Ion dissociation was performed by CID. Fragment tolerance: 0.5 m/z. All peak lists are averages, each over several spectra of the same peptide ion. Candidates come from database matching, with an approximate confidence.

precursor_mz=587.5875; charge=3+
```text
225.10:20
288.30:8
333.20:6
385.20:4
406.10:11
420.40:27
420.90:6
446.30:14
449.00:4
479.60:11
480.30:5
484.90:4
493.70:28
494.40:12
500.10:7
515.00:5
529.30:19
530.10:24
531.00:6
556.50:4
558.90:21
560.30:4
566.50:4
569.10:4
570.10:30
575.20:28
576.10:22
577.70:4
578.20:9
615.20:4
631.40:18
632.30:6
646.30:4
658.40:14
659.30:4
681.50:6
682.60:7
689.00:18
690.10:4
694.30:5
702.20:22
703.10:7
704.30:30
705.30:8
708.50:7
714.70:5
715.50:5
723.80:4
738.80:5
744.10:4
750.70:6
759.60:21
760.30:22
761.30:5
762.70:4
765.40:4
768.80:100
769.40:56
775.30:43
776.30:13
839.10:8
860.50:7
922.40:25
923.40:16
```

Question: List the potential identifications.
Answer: SHC[Carbamidomethyl]DAMHFAEELTGR 0.99

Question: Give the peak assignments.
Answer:
m/z 333.20: y(3)
m/z 446.30: y(4)
m/z 575.20: y(5)
m/z 288.30: y(5)++
m/z 704.30: y(6)
m/z 775.30: y(7)
m/z 922.40: y(8)
m/z 631.40: y(11)++
m/z 689.00: y(12)++
m/z 768.80: y(13)++
m/z 558.90: y(14)+++
m/z 225.10: b(2)
m/z 385.20: b(3)
m/z 500.10: b(4)
m/z 702.20: b(6)
m/z 420.40: b(7)++
m/z 493.70: b(8)++
m/z 529.30: b(9)++
m/z 658.40: b(11)++
m/z 714.70: b(12)++
m/z 765.40: b(13)++
m/z 703.10: b(6) M+1
m/z 705.30: y(6) M+1
m/z 776.30: y(7) M+1
m/z 923.40: y(8) M+1